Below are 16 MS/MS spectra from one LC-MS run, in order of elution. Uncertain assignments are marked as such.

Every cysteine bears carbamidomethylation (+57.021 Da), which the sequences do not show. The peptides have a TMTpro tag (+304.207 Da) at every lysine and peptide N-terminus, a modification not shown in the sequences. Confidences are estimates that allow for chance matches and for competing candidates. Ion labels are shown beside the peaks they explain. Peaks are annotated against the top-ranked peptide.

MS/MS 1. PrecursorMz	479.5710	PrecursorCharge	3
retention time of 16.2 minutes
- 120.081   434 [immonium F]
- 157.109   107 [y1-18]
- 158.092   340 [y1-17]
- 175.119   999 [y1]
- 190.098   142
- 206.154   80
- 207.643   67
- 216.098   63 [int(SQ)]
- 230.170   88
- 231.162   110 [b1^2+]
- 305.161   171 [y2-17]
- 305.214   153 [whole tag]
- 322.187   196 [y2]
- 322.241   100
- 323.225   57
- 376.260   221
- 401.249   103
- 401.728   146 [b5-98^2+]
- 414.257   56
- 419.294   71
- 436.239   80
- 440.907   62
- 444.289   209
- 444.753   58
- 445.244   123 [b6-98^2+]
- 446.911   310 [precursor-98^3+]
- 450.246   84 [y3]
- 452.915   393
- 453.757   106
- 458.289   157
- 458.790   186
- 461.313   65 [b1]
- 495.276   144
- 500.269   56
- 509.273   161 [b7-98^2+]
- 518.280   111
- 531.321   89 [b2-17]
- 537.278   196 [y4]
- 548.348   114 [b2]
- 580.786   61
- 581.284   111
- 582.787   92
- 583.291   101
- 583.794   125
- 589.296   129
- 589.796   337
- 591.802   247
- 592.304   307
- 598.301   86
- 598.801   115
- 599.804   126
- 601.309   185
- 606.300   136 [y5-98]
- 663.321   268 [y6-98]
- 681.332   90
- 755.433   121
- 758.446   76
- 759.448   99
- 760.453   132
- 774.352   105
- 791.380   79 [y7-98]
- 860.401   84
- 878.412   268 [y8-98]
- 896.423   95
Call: RSQGS[Phospho]SQFR (0.98)

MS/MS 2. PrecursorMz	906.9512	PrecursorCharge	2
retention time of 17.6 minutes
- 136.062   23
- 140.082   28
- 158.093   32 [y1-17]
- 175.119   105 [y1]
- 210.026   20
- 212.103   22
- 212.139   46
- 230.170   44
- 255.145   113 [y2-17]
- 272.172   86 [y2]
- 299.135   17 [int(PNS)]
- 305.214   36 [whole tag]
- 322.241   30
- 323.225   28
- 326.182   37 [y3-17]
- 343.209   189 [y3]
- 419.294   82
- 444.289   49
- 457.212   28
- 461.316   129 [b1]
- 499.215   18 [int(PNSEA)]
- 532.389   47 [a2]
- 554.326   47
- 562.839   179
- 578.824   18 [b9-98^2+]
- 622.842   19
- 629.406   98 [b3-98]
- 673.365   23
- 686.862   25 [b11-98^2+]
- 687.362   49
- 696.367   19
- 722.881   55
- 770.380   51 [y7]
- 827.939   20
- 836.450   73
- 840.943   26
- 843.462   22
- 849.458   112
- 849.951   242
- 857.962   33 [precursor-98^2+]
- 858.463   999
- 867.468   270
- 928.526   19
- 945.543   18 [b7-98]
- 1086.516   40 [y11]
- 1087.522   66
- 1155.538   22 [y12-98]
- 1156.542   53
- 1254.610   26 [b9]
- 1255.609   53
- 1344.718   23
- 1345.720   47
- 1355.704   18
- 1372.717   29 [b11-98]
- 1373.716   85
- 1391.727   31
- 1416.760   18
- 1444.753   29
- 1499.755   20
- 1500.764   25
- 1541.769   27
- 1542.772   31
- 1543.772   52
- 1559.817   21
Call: RVS[Phospho]GSATPNSEAPR (0.90); else RVSGSAT[Phospho]PNSEAPR (0.05)
Same sequence; the site is what is uncertain.

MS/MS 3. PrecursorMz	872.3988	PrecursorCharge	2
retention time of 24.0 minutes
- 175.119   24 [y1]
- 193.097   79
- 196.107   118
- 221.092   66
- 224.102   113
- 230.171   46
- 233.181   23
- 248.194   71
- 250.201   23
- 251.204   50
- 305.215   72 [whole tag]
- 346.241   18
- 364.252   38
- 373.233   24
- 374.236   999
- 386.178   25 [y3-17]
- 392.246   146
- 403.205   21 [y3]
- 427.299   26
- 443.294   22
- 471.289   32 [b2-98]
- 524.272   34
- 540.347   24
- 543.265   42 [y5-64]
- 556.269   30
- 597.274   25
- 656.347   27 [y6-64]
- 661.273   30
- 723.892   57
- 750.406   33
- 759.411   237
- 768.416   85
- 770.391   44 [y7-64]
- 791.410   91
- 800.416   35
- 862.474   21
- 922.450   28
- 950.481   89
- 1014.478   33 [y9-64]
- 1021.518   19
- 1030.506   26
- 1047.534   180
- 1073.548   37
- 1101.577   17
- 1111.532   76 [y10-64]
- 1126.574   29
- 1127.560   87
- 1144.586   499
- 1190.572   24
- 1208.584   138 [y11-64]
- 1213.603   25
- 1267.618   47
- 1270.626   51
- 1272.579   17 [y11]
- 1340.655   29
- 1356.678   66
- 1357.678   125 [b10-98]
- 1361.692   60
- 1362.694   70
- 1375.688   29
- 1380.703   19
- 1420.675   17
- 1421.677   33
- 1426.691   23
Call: S[Phospho]PPPM[Oxidation]NLGM[Oxidation]NNR (0.90)

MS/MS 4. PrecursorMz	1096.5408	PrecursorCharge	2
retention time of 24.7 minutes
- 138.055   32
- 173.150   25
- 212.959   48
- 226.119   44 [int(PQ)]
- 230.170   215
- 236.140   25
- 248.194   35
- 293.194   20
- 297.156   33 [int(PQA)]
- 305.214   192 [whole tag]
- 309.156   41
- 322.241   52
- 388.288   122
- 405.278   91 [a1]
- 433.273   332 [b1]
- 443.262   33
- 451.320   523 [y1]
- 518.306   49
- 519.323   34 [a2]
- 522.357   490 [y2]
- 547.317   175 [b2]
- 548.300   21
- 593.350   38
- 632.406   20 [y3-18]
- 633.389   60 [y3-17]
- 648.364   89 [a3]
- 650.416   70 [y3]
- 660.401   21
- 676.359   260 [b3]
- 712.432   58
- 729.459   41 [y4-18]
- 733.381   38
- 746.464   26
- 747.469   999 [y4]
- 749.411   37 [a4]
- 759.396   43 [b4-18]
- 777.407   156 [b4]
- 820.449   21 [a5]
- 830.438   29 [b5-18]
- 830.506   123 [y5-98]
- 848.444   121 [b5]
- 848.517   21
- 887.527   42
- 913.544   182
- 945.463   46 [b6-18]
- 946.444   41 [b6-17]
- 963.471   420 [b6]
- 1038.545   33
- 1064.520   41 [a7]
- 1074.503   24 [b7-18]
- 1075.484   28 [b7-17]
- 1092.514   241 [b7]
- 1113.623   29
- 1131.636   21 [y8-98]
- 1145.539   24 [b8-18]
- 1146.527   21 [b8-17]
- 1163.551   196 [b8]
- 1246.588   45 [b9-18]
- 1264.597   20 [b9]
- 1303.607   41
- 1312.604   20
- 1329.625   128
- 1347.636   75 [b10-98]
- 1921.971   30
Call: QNETADEATT[Phospho]PQAK (0.90); else QNETADEAT[Phospho]TPQAK (0.10)
Same sequence; the site is what is uncertain.

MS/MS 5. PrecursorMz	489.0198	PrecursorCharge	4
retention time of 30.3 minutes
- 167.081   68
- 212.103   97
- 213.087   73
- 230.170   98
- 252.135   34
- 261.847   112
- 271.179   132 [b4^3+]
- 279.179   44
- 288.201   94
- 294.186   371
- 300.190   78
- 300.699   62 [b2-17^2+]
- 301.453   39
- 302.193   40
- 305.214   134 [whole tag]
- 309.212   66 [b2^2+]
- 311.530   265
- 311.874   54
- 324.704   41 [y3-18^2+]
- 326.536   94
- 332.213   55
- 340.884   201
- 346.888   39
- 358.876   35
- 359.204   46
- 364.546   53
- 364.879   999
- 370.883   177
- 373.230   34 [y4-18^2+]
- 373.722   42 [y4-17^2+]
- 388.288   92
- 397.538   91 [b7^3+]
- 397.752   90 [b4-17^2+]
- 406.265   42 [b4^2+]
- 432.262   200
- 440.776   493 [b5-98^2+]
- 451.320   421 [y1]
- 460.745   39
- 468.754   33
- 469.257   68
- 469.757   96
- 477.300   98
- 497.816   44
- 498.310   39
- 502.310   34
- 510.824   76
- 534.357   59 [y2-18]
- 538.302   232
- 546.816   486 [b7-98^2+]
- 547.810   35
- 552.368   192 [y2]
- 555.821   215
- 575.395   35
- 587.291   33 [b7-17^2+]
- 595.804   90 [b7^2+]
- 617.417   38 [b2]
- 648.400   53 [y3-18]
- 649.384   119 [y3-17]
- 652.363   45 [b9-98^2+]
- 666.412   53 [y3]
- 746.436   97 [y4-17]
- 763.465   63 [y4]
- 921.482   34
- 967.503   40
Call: RRPPS[Phospho]PDPNTK (0.99)

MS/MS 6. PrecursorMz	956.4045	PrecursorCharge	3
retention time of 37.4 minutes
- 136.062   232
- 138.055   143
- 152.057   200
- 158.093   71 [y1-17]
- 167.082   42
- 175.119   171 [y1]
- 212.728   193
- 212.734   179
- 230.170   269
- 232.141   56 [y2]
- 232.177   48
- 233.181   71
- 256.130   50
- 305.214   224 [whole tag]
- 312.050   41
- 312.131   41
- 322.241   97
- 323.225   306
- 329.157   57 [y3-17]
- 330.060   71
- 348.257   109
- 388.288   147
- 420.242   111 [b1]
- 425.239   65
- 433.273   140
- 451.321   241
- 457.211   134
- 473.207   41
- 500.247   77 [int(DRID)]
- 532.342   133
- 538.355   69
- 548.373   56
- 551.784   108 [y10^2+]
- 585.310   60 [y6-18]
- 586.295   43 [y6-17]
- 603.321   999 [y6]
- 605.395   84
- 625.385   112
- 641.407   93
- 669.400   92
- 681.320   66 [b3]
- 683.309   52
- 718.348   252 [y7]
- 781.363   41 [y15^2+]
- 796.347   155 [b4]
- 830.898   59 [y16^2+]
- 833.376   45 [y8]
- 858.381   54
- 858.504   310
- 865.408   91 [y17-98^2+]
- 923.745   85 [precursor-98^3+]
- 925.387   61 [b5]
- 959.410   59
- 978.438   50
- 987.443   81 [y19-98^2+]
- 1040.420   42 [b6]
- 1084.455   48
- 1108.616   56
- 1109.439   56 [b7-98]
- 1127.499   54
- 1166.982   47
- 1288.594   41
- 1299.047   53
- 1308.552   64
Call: DTCDEDS[Phospho]VAGESDRIDDGTVNGR (0.98)

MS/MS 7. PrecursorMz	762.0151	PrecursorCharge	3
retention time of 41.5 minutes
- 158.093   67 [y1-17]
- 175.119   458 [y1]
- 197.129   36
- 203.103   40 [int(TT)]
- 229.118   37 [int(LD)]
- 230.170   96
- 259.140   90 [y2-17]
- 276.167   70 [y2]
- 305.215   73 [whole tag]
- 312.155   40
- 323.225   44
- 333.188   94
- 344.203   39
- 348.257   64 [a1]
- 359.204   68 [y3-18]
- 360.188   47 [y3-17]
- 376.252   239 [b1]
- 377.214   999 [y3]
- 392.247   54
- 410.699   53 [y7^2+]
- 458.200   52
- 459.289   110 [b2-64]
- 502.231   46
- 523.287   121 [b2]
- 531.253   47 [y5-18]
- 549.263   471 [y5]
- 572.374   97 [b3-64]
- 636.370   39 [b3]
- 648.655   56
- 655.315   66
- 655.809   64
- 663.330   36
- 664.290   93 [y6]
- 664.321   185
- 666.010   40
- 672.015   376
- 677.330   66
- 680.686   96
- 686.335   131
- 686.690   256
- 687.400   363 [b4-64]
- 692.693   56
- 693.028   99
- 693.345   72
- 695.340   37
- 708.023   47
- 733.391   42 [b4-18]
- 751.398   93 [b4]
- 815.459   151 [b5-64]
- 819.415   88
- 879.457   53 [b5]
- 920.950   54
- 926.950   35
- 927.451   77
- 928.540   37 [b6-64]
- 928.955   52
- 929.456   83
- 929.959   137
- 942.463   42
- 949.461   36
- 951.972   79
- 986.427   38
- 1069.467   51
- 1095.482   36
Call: AM[Oxidation]LDQLM[Oxidation]GTS[Phospho]RDGDTTR (0.70); else AM[Oxidation]LDQLM[Oxidation]GT[Phospho]SRDGDTTR (0.25)
Same sequence; the site is what is uncertain.

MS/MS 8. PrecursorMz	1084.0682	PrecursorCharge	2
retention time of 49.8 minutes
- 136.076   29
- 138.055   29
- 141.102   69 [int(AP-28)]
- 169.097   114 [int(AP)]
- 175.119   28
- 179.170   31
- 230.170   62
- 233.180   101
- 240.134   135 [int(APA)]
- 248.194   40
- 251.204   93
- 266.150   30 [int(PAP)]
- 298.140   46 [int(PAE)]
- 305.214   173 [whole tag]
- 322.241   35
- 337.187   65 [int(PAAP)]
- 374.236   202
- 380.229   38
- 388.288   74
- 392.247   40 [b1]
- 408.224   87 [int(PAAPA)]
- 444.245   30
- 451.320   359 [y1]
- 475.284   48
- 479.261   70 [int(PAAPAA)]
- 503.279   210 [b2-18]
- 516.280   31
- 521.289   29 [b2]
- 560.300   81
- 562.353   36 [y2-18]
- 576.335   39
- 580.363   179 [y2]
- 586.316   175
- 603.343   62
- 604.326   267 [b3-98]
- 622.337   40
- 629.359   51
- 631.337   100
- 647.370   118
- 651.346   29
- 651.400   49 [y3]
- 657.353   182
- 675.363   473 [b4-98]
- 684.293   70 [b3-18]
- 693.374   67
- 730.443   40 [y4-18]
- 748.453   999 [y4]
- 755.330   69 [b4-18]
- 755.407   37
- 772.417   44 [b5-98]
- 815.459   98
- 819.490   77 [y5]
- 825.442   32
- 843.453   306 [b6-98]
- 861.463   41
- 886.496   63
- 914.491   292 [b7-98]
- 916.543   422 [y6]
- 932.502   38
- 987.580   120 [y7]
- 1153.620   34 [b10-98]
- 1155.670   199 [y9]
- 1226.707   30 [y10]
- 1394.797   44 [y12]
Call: SET[Phospho]APAAPAAPAPAEK (0.50); else S[Phospho]ETAPAAPAAPAPAEK (0.45)
Same sequence; the site is what is uncertain.

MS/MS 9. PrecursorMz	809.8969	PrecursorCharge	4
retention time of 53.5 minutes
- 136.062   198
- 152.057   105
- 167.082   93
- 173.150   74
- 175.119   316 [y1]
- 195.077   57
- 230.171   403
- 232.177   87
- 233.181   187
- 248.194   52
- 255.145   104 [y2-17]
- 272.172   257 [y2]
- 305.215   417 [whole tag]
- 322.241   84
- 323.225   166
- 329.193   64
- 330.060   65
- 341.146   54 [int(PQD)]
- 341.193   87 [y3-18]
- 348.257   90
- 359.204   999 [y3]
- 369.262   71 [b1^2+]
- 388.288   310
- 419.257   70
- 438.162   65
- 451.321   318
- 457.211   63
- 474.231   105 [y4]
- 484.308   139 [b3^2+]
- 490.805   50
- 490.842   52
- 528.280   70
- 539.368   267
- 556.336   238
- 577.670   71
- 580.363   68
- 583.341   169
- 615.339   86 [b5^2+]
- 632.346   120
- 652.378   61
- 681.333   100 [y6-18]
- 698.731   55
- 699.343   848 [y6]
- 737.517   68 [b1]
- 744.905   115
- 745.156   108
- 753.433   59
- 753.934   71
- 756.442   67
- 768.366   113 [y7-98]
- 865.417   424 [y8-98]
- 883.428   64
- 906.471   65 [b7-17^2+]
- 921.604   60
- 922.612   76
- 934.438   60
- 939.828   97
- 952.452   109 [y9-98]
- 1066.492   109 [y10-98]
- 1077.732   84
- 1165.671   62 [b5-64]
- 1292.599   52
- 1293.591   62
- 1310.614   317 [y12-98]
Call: KTEM[Oxidation]DKS[Phospho]PFNSPS[Phospho]PQDSPR (0.85); else KTEM[Oxidation]DKS[Phospho]PFNS[Phospho]PSPQDSPR (0.10)
Same sequence; the site is what is uncertain.

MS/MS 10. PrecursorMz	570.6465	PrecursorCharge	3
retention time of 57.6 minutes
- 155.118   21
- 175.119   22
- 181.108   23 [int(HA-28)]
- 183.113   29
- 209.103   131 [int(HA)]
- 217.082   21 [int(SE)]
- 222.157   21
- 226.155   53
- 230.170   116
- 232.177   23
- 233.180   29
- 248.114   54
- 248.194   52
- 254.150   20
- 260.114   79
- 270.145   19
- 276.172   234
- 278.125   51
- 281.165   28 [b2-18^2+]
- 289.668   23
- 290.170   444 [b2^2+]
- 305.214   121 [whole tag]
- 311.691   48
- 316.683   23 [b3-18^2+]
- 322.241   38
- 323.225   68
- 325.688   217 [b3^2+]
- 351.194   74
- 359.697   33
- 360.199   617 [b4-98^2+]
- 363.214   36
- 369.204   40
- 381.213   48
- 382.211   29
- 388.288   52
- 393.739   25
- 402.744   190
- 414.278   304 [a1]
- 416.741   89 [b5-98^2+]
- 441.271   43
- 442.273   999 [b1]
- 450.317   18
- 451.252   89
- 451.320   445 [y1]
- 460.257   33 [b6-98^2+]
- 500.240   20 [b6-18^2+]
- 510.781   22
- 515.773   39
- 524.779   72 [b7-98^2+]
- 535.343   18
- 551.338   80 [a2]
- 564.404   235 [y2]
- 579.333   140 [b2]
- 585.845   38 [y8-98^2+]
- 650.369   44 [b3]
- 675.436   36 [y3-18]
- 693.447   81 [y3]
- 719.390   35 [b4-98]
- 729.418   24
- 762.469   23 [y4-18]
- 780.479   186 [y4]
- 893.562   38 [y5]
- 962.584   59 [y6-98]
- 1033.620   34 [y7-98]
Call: HHAS[Phospho]ISELK (0.99)

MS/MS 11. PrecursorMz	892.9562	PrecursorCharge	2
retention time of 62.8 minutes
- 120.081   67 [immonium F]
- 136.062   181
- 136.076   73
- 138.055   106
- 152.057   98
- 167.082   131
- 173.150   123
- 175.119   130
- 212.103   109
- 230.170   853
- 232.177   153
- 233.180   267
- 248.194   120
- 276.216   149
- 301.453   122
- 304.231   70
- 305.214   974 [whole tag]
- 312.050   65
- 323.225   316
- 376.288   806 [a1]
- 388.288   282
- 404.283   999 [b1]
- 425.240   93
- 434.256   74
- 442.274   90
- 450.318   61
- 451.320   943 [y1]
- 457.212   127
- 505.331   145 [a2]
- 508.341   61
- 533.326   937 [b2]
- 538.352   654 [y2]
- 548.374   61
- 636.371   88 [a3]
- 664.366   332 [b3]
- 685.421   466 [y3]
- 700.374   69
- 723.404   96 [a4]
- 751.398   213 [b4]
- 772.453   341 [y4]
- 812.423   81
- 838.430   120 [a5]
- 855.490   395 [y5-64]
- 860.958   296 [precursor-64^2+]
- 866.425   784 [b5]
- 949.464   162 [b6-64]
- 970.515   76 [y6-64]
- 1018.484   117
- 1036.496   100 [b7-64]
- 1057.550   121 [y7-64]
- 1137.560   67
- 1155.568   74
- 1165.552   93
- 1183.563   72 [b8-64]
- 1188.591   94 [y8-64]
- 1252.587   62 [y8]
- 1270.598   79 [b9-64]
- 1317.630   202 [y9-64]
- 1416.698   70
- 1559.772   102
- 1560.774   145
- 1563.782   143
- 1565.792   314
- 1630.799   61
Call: VEMSDM[Oxidation]SFSK (0.99)

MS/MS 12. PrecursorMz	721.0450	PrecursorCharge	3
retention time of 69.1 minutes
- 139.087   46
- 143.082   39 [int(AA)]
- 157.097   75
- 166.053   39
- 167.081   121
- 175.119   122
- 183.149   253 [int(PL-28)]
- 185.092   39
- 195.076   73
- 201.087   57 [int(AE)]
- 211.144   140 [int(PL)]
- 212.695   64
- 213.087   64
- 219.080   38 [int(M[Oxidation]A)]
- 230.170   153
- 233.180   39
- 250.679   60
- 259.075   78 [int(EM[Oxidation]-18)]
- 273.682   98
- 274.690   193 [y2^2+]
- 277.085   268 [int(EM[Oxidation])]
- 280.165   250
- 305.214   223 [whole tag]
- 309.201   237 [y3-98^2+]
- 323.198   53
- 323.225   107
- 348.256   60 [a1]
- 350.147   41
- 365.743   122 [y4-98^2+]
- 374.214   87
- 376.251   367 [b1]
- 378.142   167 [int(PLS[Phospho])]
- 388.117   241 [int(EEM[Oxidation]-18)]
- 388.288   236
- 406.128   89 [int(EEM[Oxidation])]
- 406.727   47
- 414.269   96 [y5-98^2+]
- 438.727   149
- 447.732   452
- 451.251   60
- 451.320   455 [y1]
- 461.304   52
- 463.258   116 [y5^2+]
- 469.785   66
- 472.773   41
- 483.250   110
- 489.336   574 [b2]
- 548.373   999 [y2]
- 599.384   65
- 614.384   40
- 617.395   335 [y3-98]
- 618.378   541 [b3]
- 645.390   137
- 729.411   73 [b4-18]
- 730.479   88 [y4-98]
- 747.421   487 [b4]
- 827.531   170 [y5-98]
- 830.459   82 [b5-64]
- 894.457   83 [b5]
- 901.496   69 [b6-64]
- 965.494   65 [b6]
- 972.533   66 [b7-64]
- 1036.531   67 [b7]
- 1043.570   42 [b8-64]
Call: ALEEM[Oxidation]AAAEPLS[Phospho]PK (0.99)

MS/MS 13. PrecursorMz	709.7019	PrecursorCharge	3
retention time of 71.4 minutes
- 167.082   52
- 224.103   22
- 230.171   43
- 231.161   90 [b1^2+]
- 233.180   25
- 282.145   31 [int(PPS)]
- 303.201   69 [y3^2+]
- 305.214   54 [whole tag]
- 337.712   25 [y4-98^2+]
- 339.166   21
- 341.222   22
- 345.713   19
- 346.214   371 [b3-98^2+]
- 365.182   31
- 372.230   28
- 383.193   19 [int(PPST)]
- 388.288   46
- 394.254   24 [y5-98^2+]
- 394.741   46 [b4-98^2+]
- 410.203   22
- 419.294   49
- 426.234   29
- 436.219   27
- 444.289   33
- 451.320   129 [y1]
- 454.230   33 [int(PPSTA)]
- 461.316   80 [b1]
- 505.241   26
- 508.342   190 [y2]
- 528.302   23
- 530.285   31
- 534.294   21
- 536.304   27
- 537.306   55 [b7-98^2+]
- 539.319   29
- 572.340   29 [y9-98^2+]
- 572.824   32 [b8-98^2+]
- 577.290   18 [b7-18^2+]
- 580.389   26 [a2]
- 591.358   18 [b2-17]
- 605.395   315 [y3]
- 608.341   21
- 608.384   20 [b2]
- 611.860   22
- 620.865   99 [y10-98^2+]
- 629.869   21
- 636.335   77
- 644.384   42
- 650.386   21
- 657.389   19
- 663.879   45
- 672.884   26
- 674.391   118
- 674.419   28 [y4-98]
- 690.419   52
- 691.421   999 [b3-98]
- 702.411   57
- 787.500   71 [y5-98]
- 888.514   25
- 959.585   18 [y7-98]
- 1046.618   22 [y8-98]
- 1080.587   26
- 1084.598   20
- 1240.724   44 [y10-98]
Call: RFT[Phospho]PPSTALS[Phospho]PGK (0.99)

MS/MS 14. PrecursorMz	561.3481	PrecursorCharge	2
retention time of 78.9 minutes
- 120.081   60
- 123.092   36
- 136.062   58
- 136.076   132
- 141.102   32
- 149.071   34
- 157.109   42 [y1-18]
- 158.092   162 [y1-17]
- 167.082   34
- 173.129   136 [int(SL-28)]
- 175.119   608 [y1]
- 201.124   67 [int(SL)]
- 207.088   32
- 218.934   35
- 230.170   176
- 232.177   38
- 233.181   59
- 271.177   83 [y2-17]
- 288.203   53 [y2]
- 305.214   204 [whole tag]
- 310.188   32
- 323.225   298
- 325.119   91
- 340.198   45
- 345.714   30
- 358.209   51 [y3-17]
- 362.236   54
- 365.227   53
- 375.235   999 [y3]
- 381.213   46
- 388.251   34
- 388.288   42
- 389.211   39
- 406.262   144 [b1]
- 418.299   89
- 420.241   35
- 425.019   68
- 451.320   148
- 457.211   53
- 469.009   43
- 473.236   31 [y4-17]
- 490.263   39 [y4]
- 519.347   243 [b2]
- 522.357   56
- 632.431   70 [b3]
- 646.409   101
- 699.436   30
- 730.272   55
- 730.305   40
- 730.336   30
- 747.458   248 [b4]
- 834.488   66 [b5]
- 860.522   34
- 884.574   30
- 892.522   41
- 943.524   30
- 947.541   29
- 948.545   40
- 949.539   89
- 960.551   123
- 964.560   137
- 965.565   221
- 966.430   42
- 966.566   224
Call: TLLDSLR (0.98)

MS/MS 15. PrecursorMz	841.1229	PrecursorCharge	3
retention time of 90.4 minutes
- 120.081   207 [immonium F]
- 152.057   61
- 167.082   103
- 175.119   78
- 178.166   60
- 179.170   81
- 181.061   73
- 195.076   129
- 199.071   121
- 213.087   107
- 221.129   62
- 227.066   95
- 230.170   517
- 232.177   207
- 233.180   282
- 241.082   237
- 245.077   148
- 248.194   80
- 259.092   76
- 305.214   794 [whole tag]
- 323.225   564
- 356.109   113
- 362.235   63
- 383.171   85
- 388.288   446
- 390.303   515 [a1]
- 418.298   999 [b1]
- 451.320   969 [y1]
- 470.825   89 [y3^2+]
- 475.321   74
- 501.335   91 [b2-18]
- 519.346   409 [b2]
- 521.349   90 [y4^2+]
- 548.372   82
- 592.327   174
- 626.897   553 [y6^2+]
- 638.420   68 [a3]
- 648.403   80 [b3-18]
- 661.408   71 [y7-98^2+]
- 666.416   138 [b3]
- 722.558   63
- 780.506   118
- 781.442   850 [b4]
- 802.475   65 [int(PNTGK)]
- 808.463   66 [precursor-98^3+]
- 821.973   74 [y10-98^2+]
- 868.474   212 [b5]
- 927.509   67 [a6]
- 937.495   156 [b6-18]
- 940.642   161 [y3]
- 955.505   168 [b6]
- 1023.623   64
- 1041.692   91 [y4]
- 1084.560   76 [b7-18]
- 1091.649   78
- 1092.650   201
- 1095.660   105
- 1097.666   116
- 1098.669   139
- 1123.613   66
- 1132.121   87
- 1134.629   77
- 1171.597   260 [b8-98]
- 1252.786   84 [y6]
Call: LTFDSSFS[Phospho]PNTGKK (0.99)

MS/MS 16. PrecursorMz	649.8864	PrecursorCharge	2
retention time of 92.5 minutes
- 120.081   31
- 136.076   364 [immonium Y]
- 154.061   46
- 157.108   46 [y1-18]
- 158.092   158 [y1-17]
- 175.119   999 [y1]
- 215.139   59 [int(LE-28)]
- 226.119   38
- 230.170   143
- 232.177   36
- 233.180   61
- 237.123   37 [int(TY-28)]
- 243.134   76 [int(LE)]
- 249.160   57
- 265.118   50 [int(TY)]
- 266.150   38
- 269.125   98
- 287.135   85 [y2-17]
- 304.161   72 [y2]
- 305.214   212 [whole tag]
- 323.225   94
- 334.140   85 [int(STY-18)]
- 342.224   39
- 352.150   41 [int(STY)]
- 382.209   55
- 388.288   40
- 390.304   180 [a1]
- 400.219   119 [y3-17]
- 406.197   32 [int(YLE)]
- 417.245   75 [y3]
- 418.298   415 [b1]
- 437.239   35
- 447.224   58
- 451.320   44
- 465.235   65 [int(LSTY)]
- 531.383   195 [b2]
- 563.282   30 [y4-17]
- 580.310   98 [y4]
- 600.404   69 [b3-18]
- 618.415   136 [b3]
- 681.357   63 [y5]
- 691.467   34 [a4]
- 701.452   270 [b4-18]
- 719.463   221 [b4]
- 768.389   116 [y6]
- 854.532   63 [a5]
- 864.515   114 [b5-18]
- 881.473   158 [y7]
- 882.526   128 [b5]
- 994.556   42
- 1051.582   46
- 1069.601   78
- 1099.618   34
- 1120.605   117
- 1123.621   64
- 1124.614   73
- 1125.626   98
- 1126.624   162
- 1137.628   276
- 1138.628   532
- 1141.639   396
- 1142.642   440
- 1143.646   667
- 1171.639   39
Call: LLSTYLER (0.99)

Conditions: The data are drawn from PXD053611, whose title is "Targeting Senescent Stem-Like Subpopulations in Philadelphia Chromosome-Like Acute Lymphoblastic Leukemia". The sample originates from Mus musculus. Cells were lysed, digested, desalted and labelled with TMT16, then pooled. The pool was separated by high-pH HPLC into 40 fractions concatenated to 20. Phosphopeptides were enriched with TiO2 and analysed on a Q Exactive HF. Digestion was done with trypsin. The spectra come from Q Exactive HF, and fragmentation was by HCD.